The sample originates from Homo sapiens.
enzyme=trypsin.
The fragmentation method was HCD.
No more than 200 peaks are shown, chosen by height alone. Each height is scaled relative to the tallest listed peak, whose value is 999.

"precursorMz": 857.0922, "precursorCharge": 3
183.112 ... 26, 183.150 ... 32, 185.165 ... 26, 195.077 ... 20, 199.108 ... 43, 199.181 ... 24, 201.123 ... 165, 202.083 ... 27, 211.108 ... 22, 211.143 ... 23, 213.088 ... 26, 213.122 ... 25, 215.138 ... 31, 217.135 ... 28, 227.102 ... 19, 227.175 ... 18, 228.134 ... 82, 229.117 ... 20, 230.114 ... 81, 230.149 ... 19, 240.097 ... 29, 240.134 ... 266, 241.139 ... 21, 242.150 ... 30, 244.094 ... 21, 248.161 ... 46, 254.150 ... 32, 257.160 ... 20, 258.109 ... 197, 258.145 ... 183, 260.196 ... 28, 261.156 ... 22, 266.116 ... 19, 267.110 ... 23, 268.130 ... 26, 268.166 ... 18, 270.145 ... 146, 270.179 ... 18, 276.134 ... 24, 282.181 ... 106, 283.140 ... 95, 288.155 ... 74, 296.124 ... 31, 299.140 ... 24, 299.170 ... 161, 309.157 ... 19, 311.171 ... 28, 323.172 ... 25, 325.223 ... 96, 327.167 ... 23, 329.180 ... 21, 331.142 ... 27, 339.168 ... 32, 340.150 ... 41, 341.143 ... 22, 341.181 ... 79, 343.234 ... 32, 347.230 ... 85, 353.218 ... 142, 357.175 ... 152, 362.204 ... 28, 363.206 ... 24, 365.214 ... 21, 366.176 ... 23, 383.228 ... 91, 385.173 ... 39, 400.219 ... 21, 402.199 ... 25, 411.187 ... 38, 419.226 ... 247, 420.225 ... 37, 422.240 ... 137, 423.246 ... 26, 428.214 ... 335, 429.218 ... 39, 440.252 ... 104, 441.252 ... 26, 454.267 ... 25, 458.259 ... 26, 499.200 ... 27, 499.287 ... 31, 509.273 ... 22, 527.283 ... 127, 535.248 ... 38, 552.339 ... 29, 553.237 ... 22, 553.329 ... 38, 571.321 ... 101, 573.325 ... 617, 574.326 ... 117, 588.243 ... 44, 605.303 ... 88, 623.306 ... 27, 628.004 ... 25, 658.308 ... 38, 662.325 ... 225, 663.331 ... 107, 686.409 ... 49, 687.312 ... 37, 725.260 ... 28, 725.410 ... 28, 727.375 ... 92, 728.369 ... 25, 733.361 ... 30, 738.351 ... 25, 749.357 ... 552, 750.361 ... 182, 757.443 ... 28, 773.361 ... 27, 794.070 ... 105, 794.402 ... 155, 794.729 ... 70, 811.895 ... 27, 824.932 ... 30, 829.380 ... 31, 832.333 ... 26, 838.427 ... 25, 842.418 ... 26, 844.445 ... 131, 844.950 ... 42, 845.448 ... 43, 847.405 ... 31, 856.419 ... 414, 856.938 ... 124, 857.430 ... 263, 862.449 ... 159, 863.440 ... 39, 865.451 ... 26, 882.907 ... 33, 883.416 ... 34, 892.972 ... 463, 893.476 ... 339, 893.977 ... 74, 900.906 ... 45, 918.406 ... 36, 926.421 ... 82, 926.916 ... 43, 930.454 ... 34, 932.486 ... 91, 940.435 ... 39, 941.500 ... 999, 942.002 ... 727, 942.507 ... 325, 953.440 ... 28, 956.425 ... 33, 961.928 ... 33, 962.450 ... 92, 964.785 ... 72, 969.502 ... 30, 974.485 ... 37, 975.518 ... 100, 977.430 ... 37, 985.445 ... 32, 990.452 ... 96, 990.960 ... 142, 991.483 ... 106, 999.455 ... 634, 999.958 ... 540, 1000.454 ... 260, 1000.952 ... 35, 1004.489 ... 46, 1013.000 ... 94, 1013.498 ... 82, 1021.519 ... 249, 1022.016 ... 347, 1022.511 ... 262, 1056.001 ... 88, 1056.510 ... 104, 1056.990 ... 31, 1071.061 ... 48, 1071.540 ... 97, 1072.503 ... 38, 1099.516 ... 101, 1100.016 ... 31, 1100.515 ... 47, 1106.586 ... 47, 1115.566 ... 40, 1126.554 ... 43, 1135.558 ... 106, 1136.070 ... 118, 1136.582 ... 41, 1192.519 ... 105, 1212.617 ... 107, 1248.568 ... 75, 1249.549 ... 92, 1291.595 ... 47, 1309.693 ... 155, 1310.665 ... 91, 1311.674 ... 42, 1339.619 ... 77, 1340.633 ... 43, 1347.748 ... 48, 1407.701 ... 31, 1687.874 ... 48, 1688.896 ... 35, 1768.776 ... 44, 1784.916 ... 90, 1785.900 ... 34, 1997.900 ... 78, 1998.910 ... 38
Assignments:
m/z 260.20: y2
m/z 347.23: y3
m/z 573.33: y5
m/z 686.41: y6
m/z 757.44: y7
m/z 1106.59: y10
m/z 1347.75: y12
m/z 1687.87: y16
m/z 844.45: y16(2+)
m/z 1784.92: y17
m/z 892.97: y17(2+)
m/z 941.50: y18(2+)
m/z 1021.52: y19(2+)
m/z 1071.06: y20(2+)
m/z 1135.56: y21(2+)
m/z 299.17: b3
m/z 428.21: b4
m/z 527.28: b5
m/z 687.31: b6
m/z 458.26: y4-H2O
m/z 932.49: y18-H2O(2+)
m/z 1013.00: y19-NH3(2+)
m/z 1126.55: y21-H2O(2+)
m/z 411.19: b4-NH3
m/z 509.27: b5-H2O
m/z 400.22: a4
m/z 499.29: a5
m/z 244.09: internal-AGD
m/z 282.18: internal-AIP
m/z 323.17: internal-PPAG
m/z 339.17: internal-VQE-H2O
m/z 341.14: internal-PAGD
m/z 357.18: internal-VQE
m/z 419.23: internal-SFAI
m/z 420.23: internal-PPPAG
m/z 535.25: internal-PPPAGD
m/z 429.22: b4 iso1
m/z 574.33: y5 iso1
m/z 844.95: y16(2+) iso1
m/z 845.45: y16(2+) iso2
m/z 893.48: y17(2+) iso1
m/z 893.98: y17(2+) iso2
m/z 942.00: y18(2+) iso1
m/z 942.51: y18(2+) iso2
m/z 1013.50: y19-NH3(2+) iso1
m/z 1022.02: y19(2+) iso1
m/z 1022.51: y19(2+) iso2
Assignment: AVQEVC[Carbamidomethyl]PPPAGDKLDSFAIPESLK with an M+1 precursor
Est. probability: 90%
Also possible: none
Bond coverage: 13 of 23
Precursor neutral mass: 2568.255 Da (M+1 peak)